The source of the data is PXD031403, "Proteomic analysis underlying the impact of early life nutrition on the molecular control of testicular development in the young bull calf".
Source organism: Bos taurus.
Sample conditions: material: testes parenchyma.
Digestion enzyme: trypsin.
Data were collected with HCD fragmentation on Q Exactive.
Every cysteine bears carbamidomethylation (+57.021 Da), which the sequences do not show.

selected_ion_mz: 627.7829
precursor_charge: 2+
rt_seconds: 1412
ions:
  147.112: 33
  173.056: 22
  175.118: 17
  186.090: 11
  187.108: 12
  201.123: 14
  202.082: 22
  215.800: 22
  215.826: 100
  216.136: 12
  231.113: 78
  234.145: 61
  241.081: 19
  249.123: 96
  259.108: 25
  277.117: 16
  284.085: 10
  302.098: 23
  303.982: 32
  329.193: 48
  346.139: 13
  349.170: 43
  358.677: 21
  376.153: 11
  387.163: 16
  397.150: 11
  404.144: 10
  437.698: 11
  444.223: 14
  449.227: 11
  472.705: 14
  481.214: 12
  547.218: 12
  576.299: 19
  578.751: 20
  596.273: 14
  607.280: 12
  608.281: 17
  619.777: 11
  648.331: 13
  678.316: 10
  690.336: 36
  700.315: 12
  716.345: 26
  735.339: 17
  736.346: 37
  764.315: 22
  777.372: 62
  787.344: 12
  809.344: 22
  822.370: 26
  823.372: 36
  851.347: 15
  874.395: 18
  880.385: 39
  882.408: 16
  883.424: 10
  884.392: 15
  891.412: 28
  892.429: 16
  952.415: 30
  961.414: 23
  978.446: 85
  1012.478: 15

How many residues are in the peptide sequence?
Number of residues: 11.

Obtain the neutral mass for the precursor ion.
Evaluating 2 × (m/z − 1.00728) gives 1253.551 Da.

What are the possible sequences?
EFSNSNNLDSK
Confidence: high, 99%

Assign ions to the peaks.
147.112 y1, 216.136 y2-18, 234.145 y2, 249.123 a2, 259.108 b2-18, 277.117 b2, 346.139 b3-18, 349.170 y3, 437.698 y8-17^2+, 481.214 y9-17^2+, 547.218 b5-18, 576.299 y5, 690.336 y6, 777.372 y7, 874.395 y8-17, 891.412 y8, 961.414 y9-17, 978.446 y9
Further peaks fit a co-eluting peptide: DGEESGAYDGPR/2 at m/z 626.76, with 173.056 b2, 175.118 y1, 302.098 b3, 329.193 y3, 444.223 y4, 607.280 y5, 678.316 y6, 735.339 y7, 822.370 y8